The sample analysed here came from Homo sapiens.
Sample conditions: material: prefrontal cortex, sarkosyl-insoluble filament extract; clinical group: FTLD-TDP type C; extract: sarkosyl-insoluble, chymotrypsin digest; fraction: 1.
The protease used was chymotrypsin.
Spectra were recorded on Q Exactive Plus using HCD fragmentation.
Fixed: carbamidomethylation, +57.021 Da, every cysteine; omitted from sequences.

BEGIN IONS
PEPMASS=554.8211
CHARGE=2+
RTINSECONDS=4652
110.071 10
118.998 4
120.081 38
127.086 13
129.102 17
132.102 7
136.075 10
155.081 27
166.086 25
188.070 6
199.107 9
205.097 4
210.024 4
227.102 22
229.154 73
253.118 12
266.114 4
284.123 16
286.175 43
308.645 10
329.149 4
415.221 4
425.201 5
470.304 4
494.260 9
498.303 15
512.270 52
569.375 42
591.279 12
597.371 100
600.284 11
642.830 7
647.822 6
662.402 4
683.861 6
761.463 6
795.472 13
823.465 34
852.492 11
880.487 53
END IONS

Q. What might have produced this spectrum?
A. REVLVPEGPL, 0.99

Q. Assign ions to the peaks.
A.
132.102: y1
229.154: y2
286.175: y3
415.221: y4
512.270: y5
498.303: b4
597.371: b5
823.465: b7
880.487: b8
494.260: y5-H2O
569.375: a5
795.472: a7
852.492: a8
127.086: int(GP-CO)
155.081: int(GP)
199.107: int(PE-CO)
227.102: int(PE)
266.114: int(PEG-H2O)
284.123: int(PEG)

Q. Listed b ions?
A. b4, b5, b7 and b8.

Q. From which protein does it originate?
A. Immunoglobulin superfamily member 8 (IGSF8, Q969P0), residues 28 to 37.

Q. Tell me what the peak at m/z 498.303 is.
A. m/z 498.303 is identified as b4, representing the first 4 residues (REVL), charge 1+.